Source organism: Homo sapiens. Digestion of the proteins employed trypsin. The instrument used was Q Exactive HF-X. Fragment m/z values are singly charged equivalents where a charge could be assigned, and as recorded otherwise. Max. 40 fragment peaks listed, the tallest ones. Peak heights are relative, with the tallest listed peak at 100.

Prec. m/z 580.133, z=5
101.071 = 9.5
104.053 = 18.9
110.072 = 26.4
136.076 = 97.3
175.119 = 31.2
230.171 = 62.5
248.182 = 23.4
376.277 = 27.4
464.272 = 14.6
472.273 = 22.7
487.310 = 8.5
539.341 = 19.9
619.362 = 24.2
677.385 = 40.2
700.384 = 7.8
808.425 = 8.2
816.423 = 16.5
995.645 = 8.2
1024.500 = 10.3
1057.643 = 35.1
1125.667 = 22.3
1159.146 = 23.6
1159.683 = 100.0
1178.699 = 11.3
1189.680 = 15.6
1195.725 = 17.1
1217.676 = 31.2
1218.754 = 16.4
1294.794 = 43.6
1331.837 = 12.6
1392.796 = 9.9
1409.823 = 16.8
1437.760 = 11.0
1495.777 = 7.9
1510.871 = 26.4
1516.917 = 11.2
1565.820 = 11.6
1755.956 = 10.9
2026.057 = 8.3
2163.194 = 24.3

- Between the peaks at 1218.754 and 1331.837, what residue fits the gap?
  The separation is 113.083, consistent with leucine or isoleucine (L/I) at residue mass 113.084.

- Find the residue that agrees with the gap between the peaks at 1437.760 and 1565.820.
  The match is glutamine (Q): gap 128.060, residue mass 128.059.

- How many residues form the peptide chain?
  16 amino acid residues.

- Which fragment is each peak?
  101.071 [immonium Q] | 136.076 [immonium Y] | 230.171 [cleaved tag] | 376.277 [y1] | 472.273 [b2] | 487.310 [y2-18] | 619.362 [y3] | 700.384 [b4] | 1057.643 [b5] | 1189.680 [a6] | 1217.676 [b6] | 1218.754 [y6] | 1331.837 [y7] | 1437.760 [b8] | 1516.917 [y9] | 1565.820 [b9]

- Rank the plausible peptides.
  #1 (+229.16)-QNLDK(+229.16)C(+57.02)YGQIK(+229.16)ELNEK(+229.16) (confidence 0.99)

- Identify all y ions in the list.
  y1, y3, y6, y7 and y9.